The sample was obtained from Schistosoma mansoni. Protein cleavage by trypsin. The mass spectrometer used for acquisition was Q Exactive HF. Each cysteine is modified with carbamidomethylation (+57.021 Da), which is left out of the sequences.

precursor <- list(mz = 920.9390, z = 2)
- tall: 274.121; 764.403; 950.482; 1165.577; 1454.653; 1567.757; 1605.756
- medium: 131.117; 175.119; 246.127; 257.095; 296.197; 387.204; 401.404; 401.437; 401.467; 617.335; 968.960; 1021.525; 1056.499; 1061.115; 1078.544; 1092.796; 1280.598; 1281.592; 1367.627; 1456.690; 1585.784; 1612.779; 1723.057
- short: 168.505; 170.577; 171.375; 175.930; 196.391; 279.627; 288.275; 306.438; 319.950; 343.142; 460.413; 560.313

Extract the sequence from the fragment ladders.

At charge 2+, a precursor m/z of 920.9390 gives a neutral mass of 1839.863 Da.

The y series is read from the C-terminus and starts from water plus a proton (19.018):
y1 175.119: +156.101 = R
y? 560.313: +385.194 = a gap, not read here
y? 617.335: +57.022 = G
y? 764.403: +147.068 = F
y? 950.482: +186.079 = W
y? 1021.525: +71.043 = A
y? 1078.544: +57.019 = G
y? 1165.577: +87.033 = S
y? 1280.598: +115.021 = D
y? 1367.627: +87.029 = S
y? 1454.653: +87.026 = S
How far from the last y ion to MH+? 386.22 = a gap, not read here

Start at 1.007 (a proton) and follow the b series from the N-terminus:
b2 274.121: +273.114 = a gap, perhaps C(+57.02) + L/I, or S + W
b3 387.204: +113.083 = L/I

What the steps support is [273.114 Da]LSSDSGAWFG[385.194 Da]R; they leave the rest open. Any L could be I.

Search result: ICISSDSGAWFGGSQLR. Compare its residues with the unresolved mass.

Gap 273.114 -> IC[+57.0215] (273.115)
Gap 385.194 -> GSQL (385.196)
The whole peptide comes to 1839.857 Da, against 1839.863 measured.

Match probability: 0.90
Annotation: 175.119: y1 +R | 560.313: y5 | 617.335: y6 +G | 764.403: y7 +F | 950.482: y8 +W | 1021.525: y9 +A | 1078.544: y10 +G | 1165.577: y11 +S | 1280.598: y12 +D | 1367.627: y13 +S | 1454.653: y14 +S | 1567.757: y15 +I | 274.121: b2 +IC | 387.204: b3 +I | 246.127: a2 | 1281.592: y12 isotope